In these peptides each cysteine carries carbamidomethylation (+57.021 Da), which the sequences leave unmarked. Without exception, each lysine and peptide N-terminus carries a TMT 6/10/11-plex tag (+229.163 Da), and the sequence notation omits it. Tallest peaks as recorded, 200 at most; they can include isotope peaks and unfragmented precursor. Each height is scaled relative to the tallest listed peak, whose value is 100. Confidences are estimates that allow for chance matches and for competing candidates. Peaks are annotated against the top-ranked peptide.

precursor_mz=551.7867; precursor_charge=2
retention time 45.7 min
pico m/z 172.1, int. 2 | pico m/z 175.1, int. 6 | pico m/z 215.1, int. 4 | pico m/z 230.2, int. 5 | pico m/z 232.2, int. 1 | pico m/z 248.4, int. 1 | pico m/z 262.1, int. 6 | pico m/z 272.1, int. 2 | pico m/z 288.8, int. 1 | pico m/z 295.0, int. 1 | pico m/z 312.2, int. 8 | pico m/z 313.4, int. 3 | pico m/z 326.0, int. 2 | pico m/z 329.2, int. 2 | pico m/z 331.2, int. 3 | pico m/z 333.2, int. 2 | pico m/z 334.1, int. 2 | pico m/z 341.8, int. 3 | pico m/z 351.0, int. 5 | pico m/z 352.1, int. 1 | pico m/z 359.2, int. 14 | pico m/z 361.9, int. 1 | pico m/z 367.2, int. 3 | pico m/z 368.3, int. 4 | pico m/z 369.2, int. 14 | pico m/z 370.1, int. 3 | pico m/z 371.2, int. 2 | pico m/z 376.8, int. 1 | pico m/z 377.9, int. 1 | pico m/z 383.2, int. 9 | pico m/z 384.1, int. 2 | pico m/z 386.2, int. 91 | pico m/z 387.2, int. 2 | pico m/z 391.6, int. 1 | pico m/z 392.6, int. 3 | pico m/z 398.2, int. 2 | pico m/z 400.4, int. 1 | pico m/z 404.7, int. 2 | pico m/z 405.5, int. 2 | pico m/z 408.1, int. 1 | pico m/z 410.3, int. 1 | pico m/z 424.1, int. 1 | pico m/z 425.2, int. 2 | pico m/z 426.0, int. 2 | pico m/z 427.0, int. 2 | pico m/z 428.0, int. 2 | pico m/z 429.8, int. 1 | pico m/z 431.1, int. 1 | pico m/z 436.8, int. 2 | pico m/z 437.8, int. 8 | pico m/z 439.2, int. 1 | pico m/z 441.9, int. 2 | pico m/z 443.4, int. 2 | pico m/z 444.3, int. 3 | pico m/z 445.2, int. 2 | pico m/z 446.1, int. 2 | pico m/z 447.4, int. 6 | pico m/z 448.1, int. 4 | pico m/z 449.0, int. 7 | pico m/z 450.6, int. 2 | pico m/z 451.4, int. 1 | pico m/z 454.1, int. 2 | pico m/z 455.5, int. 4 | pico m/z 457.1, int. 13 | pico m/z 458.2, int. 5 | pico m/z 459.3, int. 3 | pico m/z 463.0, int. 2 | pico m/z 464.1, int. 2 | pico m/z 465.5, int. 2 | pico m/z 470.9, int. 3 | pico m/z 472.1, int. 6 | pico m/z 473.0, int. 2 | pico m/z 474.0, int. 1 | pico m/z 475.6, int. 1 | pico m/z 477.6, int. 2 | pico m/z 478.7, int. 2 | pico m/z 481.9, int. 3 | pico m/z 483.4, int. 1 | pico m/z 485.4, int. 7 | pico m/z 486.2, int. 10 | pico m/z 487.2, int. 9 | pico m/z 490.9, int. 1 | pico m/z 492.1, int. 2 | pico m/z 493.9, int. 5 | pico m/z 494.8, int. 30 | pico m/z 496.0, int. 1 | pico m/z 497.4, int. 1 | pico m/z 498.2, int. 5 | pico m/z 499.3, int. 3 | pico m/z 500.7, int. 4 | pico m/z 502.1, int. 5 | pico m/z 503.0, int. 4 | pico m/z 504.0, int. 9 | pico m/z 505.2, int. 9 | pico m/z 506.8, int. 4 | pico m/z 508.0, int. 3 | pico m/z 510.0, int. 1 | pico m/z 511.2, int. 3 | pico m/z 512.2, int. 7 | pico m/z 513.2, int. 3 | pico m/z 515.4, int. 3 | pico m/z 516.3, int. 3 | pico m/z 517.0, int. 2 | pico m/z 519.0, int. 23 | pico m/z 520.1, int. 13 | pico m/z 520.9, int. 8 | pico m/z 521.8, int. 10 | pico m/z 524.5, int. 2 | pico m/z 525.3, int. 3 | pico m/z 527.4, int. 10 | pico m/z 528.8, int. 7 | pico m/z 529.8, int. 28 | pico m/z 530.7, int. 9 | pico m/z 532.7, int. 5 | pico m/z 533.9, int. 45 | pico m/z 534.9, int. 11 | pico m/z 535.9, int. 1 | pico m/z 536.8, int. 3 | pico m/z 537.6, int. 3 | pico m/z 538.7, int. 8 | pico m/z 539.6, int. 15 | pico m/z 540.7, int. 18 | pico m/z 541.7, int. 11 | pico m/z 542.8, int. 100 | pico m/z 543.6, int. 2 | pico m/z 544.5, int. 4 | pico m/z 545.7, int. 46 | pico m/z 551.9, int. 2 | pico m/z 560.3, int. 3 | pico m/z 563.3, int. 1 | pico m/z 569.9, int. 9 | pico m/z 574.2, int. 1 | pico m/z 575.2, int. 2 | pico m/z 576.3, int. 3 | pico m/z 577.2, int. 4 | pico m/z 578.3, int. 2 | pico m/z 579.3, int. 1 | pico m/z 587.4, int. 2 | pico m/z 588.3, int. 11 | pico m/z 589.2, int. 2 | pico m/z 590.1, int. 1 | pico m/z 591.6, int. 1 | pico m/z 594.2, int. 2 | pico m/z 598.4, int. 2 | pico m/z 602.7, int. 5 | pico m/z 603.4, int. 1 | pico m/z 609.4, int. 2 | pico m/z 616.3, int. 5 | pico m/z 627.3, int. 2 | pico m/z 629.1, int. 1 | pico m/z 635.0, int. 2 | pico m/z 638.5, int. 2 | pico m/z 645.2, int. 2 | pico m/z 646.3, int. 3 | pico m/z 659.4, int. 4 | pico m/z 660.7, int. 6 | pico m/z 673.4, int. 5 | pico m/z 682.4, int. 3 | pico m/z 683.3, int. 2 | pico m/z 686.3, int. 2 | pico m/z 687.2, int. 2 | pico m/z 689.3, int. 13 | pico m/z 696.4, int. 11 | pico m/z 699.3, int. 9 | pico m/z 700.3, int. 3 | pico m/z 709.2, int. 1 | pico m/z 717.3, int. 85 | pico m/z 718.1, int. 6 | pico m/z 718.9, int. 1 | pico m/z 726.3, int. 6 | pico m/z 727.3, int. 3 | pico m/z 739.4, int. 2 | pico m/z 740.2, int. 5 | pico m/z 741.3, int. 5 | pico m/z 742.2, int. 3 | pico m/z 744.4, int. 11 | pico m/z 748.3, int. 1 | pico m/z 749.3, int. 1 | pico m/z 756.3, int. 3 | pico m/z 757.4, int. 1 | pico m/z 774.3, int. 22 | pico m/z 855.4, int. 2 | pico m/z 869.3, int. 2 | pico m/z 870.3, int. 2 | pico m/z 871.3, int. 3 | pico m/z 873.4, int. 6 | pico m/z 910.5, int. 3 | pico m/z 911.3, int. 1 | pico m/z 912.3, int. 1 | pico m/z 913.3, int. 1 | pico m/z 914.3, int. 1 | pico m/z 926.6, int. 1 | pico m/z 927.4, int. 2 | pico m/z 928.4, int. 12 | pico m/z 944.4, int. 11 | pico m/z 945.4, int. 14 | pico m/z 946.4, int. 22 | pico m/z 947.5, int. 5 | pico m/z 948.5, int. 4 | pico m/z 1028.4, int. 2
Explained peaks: [(175.1, "y1"), (386.2, "y4"), (616.3, "y6"), (744.4, "y7"), (359.2, "b1"), (487.2, "b2"), (588.3, "b3"), (717.3, "b4"), (774.3, "b5"), (928.4, "b7"), (215.1, "y2-NH3"), (369.2, "y4-NH3"), (498.2, "y5-NH3"), (726.3, "y7-H2O"), (699.3, "b4-H2O"), (910.5, "b7-H2O"), (331.2, "a1"), (560.3, "a3"), (689.3, "a4"), (542.8, "precursor-H2O^2"), (370.1, "y4-NH3+i"), (387.2, "y4+i"), (589.2, "b3+i"), (911.3, "b7-H2O+i")]
Best match: EQTEGPGR
Assignment confidence: very strong, 99%
PTMs: only the fixed ones; Chemical formula: C42[13C]4H76N13[15N]O17; Explained intensity: 35%; Species: Rattus norvegicus

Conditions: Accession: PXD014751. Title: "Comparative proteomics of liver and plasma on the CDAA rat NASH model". The analysed material came from Rattus norvegicus. Experimental condition: strain: Han Wistar (RjHan:WI); time: 12 weeks on diet; diet: CDAA and CSAA animals mixed in one TMT plex. The protein sample was treated with trypsin for digestion. Instrument used: Orbitrap Fusion Lumos. Fragmentation used: CID. Expect fragment mass errors of up to 0.5 m/z.